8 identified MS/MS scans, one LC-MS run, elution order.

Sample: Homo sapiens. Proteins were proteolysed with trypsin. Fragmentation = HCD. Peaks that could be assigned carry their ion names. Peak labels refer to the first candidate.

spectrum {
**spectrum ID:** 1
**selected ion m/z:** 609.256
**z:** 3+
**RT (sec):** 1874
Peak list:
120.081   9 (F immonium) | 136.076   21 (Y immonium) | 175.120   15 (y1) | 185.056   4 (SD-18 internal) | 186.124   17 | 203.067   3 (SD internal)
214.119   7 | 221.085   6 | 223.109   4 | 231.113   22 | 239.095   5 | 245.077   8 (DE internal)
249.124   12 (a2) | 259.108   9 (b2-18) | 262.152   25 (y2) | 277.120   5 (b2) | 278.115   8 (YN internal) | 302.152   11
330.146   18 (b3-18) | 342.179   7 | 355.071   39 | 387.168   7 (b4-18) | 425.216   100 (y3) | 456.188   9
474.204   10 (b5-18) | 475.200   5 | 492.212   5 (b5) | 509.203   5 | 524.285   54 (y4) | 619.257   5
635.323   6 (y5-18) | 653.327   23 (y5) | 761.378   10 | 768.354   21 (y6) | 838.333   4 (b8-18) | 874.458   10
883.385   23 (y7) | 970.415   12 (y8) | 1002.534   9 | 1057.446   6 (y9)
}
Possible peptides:
- EFAGSYNSSDDEVYSR, 99%
Mods: none
Elemental formula: C77H108N20O32
Order taken from the database: E1-F2, A3-S5, Y6-N7

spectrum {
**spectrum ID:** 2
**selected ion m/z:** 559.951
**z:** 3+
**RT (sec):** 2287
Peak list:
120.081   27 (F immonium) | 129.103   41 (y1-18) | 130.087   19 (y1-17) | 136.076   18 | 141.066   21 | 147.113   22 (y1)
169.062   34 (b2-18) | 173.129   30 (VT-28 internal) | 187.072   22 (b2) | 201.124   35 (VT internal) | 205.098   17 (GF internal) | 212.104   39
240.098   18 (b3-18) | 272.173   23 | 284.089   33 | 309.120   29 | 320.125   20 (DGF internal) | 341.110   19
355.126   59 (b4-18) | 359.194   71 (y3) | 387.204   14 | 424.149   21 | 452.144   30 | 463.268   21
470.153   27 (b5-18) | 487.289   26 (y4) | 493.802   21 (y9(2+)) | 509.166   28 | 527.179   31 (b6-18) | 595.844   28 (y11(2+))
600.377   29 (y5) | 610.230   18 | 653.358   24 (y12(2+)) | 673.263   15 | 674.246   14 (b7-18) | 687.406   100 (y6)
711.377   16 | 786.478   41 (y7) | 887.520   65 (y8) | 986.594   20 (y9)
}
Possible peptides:
- Q[Deamidated]GADDGFVTVSLKPDK, 98%
Mods: deamidation on Q1
Elemental formula: C73H116N18O27
Order taken from the database: Q1-G2, A3-D4, G6-F7, P14-D15

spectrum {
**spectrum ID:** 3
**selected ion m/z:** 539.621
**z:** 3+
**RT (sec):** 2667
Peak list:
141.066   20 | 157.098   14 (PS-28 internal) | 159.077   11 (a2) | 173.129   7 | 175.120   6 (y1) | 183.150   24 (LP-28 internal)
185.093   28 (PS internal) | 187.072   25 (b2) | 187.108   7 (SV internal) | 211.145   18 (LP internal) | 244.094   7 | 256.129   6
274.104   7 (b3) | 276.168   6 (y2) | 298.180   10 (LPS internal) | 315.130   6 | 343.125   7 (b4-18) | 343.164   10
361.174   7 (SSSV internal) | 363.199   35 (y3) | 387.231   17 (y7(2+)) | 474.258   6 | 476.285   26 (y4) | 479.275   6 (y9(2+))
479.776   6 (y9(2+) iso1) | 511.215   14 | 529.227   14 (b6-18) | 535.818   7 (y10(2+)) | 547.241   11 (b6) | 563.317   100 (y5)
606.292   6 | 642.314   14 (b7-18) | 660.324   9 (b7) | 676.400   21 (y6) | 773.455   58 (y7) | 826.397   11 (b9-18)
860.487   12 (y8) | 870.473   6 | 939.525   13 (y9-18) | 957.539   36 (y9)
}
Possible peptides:
- ADSSSVLPSPLSISTR, 99%
Mods: none
Elemental formula: C68H117N19O26
Order taken from the database: A1-D2, S4-V6

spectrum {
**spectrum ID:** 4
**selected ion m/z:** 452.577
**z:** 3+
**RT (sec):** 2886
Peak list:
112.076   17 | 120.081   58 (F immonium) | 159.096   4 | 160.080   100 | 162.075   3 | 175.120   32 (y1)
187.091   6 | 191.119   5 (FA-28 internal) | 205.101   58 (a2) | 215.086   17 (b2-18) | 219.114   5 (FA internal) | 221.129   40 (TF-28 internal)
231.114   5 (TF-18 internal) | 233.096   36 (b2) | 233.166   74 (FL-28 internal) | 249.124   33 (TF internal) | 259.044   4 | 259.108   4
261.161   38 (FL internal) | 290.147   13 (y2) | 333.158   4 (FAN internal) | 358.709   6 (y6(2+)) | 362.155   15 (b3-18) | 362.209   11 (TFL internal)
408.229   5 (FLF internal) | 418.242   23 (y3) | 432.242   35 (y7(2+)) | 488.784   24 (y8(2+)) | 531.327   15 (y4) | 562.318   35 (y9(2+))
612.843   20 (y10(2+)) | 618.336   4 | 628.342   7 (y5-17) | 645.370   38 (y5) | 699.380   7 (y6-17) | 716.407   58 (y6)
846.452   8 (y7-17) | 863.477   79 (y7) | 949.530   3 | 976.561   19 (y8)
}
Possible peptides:
- MTFLFANLKDR, 99%
Mods: none
Elemental formula: C62H98N16O16S
Order taken from the database: none

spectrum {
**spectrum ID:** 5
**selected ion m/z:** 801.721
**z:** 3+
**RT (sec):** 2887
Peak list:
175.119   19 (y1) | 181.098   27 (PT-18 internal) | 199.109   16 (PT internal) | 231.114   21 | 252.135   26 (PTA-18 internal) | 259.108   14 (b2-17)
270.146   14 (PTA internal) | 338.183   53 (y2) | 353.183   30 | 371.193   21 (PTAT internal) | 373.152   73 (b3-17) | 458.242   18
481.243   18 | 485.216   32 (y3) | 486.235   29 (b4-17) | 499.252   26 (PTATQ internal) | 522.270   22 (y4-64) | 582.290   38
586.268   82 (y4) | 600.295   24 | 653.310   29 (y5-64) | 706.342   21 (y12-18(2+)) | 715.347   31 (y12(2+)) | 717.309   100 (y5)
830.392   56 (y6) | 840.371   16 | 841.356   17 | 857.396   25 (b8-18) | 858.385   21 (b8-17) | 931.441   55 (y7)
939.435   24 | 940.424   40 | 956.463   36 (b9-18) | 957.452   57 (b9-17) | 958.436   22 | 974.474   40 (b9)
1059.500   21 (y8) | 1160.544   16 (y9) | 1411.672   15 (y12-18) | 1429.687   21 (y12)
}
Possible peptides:
- QFNLNGNSVPTATQTLMTM[Oxidation]YR, 99%
Mods: oxidation on M19
Elemental formula: C102H163N29O34S2
Order taken from the database: Q1-V9, P10-A12

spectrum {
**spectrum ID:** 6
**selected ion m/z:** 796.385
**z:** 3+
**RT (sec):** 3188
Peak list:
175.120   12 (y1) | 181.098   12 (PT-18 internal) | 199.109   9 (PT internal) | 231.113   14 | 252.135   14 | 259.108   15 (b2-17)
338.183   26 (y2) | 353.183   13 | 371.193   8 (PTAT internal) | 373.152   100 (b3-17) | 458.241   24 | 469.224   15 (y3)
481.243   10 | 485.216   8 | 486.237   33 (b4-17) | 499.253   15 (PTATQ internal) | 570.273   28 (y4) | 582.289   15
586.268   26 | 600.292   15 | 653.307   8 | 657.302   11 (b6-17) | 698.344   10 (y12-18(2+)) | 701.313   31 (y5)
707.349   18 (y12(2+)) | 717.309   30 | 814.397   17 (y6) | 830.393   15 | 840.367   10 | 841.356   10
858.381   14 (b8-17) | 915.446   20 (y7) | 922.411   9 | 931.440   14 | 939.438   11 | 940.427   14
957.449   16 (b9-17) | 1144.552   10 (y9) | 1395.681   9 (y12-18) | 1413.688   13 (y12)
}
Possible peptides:
- QFNLNGNSVPTATQTLMTMYR, 90%
Mods: none
Elemental formula: C102H163N29O33S2
Order taken from the database: Q1-V9, P10-A12, T13-Q14

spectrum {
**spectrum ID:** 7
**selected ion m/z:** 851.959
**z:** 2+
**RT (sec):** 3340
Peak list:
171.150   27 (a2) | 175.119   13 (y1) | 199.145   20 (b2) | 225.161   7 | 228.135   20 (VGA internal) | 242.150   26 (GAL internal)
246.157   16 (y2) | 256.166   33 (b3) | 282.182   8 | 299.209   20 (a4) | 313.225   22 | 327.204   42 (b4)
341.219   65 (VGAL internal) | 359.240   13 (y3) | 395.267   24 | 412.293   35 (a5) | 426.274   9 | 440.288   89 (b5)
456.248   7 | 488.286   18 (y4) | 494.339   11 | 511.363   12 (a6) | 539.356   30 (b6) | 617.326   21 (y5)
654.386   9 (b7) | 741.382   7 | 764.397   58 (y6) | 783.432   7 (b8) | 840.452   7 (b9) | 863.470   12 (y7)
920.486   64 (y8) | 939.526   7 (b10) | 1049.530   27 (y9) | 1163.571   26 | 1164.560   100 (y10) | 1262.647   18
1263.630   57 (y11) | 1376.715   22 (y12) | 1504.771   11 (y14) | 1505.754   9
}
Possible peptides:
- VVGALVDQ[Deamidated]GVFEELAR, 99%
Mods: deamidation on Q8
Elemental formula: C76H123N19O25
Order taken from the database: none

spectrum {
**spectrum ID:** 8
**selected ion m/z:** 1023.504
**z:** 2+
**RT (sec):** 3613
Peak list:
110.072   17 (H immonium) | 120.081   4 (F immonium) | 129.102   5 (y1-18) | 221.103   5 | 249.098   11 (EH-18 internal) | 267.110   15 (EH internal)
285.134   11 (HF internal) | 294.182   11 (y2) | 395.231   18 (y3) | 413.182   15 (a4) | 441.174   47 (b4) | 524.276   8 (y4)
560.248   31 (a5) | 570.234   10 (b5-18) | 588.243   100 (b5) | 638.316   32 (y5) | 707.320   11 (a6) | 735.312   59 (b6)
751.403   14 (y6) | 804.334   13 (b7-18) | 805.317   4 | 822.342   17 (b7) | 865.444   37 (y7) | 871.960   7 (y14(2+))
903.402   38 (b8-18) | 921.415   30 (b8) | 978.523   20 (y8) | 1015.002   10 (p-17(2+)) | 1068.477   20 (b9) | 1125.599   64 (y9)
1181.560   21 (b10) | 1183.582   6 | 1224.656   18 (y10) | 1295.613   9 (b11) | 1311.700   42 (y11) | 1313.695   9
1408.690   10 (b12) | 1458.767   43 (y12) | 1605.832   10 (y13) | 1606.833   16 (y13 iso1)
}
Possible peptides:
- SSEHFFSVFLNINETFK, 99%
Mods: none
Elemental formula: C96H136N22O28
Order taken from the database: S1-E3, F16-K17